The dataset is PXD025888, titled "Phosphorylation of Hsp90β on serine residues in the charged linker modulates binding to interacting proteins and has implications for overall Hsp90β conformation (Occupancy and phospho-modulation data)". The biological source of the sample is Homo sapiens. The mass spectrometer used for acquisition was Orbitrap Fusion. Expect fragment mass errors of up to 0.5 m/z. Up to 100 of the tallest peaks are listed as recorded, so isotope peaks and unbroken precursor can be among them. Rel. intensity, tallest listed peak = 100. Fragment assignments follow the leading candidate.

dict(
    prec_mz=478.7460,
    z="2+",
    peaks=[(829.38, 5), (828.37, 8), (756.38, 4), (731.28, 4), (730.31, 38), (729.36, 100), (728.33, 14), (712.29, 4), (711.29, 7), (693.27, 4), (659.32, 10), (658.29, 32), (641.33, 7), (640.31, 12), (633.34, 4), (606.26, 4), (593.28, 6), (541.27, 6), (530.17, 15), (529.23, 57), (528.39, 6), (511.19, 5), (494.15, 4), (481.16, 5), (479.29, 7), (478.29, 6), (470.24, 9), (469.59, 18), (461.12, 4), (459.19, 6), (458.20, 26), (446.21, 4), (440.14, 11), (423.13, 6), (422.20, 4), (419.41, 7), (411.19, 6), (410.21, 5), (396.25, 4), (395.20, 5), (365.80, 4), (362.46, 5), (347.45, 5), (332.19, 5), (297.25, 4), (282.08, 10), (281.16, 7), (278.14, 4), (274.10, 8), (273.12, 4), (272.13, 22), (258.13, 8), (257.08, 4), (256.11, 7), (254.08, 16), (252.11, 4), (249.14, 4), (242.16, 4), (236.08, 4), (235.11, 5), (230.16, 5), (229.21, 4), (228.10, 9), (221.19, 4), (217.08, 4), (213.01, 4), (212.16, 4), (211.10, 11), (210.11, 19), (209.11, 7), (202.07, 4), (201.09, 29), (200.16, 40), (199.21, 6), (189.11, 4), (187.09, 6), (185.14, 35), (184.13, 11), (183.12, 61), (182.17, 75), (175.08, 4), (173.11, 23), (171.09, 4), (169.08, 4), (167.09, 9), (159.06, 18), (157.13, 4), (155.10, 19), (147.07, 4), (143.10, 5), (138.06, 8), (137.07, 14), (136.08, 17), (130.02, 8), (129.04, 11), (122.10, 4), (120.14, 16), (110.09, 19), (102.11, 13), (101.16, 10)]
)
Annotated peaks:
101.16 → a1
159.06 → immonium W
167.09 → y1-H2O
185.14 → y1
200.16 → a2
210.11 → b2-H2O
228.10 → b2
254.08 → y2-H2O
272.13 → y2
281.16 → b3-H2O
282.08 → b3-NH3
410.21 → b4-H2O
411.19 → b4-NH3
458.20 → y3
459.19 → y3 iso1
469.59 → p-H2O^2
529.23 → y4
530.17 → y4 iso1
640.31 → y5-H2O
658.29 → y5
659.32 → y5 iso1
711.29 → y6-H2O
729.36 → y6
730.31 → y6 iso1
828.37 → y7
829.38 → y7 iso1
Peptide call: QVAEAWSR[Label:13C(6)15N(4)], probability 0.99
Mods: a heavy SILAC label on R8
Calculated mass: 955.4751 Da
Share of listed intensity explained: 46%
Species: Homo sapiens
Neutral mass: 955.477 Da